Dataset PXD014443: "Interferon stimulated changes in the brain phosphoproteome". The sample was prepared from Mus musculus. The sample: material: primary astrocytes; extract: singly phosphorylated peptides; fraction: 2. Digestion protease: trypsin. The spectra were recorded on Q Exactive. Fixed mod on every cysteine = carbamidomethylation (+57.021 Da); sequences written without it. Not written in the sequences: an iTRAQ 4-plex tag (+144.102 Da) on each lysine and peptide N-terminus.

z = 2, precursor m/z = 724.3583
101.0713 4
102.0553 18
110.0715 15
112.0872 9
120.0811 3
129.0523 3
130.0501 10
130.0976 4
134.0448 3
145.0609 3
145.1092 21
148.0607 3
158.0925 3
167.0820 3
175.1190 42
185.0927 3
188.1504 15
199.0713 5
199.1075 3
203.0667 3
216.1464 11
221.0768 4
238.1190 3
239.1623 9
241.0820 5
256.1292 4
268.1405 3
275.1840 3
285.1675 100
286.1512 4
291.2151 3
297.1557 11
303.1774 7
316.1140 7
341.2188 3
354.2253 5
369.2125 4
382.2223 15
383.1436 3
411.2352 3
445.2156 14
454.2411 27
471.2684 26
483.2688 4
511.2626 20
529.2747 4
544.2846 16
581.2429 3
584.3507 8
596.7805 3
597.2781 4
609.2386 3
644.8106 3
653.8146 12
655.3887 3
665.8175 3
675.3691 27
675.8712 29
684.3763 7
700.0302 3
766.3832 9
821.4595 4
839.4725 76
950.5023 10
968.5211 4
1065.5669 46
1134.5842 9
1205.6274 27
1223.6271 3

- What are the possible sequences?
  AS[+79.9663]PEPSALPAQR
Confidence in the match: 99%

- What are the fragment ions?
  [(285.17, "b2-H3PO4+"), (839.47, "y8+"), (1065.57, "y10+"), (175.12, "y1+"), (675.87, "precursor-H3PO4++ 13C"), (454.24, "y4-NH3+"), (675.37, "precursor-H3PO4++"), (471.27, "y4+"), (145.11, "whole tag"), (511.26, "b4-H3PO4+"), (102.06, "imm E"), (382.22, "b3-H3PO4+"), (188.15, "a1+"), (216.15, "b1+"), (297.16, "internal PAQ"), (950.50, "y9-H2O+"), (1134.58, "y11-H3PO4+"), (112.09, "imm R-NH3"), (766.38, "b7-H3PO4+"), (584.35, "y5+"), (303.18, "y2+"), (369.21, "internal PSAL"), (968.52, "y9+"), (286.15, "y2-NH3+"), (821.46, "y8-H2O+"), (101.07, "imm Q"), (256.13, "internal PSA"), (185.09, "internal PS"), (167.08, "internal PS-H2O"), (238.12, "internal PSA-H2O"), (655.39, "y6+"), (581.24, "a4+"), (158.09, "y1-NH3+"), (609.24, "b4+"), (411.24, "y8-H2O++"), (383.14, "b2+")]

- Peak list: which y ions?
  y1, y2, y4, y5, y6, y8, y9 and y10.

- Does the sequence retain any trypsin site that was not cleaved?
  Count: 0.